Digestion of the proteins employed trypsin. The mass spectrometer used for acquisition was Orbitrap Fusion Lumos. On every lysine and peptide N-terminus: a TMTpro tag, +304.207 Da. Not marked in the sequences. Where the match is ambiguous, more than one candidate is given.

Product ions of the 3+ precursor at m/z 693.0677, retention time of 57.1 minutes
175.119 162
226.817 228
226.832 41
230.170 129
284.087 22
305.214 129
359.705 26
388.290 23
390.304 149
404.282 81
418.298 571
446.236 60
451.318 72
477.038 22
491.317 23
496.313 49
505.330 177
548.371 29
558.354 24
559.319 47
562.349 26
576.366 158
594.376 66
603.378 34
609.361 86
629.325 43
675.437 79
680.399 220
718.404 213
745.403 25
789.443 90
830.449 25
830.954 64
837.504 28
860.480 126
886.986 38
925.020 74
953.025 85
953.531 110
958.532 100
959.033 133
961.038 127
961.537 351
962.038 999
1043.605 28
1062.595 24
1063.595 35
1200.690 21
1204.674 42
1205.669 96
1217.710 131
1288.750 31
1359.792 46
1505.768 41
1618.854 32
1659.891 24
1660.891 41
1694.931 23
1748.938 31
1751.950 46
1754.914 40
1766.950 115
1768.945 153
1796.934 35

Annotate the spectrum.
- y1+, 175.119
- y4+, 446.236
- y5+, 559.319
- y6++, 496.313
- y8+, 1217.710
- y8++, 609.361
- y9+, 1288.750
- y10+, 1359.792
- y10++, 680.399
- y13+, 1659.891
- y13++, 830.449
- b1+, 418.298
- b3+, 603.378
- b4+, 718.404
- b5+, 789.443
- b6+, 860.480
- y8-NH3+, 1200.690
- a1+, 390.304
- EKL internal, 675.437
- tag ion, 305.214
- y13+ iso1, 1660.891

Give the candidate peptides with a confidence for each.
LGQDAAPEKLGVDR - 99%

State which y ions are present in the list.
y1, y4, y5, y6, y8, y9, y10 and y13.

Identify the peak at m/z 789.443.
The signal at m/z 789.443 is annotated b5+: the first 5 residues (LGQDA), charge 1+.

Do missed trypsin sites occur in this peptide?
1, located after K9.

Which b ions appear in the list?
b1, b3, b4, b5 and b6.